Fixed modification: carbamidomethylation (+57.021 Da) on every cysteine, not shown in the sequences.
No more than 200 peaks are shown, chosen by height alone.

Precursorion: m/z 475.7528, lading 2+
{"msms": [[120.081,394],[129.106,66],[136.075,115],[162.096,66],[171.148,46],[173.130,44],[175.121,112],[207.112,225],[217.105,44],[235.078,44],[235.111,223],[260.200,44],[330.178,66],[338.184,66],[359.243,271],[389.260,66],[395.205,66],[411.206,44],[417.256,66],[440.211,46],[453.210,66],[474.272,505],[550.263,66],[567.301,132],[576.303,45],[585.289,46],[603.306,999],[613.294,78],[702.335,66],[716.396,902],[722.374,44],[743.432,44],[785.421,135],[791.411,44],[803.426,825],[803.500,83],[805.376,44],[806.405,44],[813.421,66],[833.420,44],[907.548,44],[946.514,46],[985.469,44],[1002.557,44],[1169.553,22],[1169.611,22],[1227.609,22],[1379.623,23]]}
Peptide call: FSIEDALR (98%)
Modifications: none
Formula: C42H67N11O14
Calculated monoisotopic mass: 949.4869 Da
Precursor error: +4.4 ppm
Share of listed intensity explained: 63%
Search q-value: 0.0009
Residues whose order the peaks leave open: E4-D5, A6-L7
What each peak is:
603.306  y5
716.396  y6
803.426  y7
120.081  imm(F)
359.243  y3
207.112  a2
235.111  b2
785.421  y7-H2O
175.121  y1
330.178  b3-H2O
585.289  y5-H2O

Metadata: The sample originates from Cyprinus carpio. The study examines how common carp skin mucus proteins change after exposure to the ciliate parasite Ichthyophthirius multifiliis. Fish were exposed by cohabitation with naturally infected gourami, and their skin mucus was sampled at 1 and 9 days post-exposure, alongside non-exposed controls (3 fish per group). Experimental condition: material: skin mucus; treatment: Ichthyophthirius multifiliis exposure by cohabitation; time: 9 days post-exposure; group: exposed 9 days. The protein sample was treated with trypsin for digestion. Source instrument: TripleTOF 5600.